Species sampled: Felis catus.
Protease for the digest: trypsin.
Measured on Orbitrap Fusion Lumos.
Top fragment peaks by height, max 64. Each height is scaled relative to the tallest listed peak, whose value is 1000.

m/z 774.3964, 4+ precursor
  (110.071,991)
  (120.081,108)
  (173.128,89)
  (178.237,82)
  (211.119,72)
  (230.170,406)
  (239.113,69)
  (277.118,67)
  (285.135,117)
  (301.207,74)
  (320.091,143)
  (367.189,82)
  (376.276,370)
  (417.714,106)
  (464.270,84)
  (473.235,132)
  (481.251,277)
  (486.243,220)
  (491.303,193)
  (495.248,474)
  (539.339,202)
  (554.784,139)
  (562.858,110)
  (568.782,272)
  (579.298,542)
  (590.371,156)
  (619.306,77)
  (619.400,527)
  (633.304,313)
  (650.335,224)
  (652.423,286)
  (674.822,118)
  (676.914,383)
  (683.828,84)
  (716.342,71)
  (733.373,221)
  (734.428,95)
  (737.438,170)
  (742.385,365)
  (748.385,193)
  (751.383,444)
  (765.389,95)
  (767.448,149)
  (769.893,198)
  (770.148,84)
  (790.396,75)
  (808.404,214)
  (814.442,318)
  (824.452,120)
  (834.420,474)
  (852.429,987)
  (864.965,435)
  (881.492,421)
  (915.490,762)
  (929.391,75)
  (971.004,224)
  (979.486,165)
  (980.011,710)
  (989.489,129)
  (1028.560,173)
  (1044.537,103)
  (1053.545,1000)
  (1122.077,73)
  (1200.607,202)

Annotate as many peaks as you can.
376.276 [y1 +K(tmt)], 539.339 [y2 +Y], 652.423 [y3 +I], 767.448 [y4 +D], 562.858 [y5²⁺ +K(tmt)], 619.400 [y6²⁺ +I], 676.914 [y7²⁺ +D], 734.428 [y8²⁺ +D], 814.442 [y9²⁺ +C(cam)], 864.965 [y10²⁺ +T], 915.490 [y11²⁺ +T], 980.011 [y12²⁺ +E], 1053.545 [y13²⁺ +F], 1122.077 [y14²⁺ +H], 748.385 [y14³⁺], 301.207 [b1 +(tmt)-A], 464.270 [b2 +Y], 579.298 [b3 +D], 650.335 [b4 +A], 751.383 [b5 +T], 852.429 [b6 +T], 989.489 [b7 +H], 495.248 [b7²⁺], 568.782 [b8²⁺ +F], 633.304 [b9²⁺ +E], 683.828 [b10²⁺ +T], 929.391 [b14²⁺], 971.004 [y12-H2O²⁺], 1044.537 [y13-H2O²⁺], 733.373 [b5-H2O], 834.420 [b6-H2O], 486.243 [b7-H2O²⁺], 674.822 [b10-H2O²⁺], 769.893 [parent-H2O⁴⁺], 211.119 [int(TH-CO)], 239.113 [int(TH)], 277.118 [int(FE)], 285.135 [int(HF)], 110.071 [immonium H], 120.081 [immonium F], 230.170 [tag ion], 770.148 [parent-H2O⁴⁺ iso1]

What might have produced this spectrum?
(tmt)-AYDATTHFETTC(cam)DDIK(tmt)DIYK(tmt)
Certainty: 99%

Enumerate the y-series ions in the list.
y1, y2, y3, y4, y5, y6, y7, y8, y9, y10, y11, y12, y13 and y14.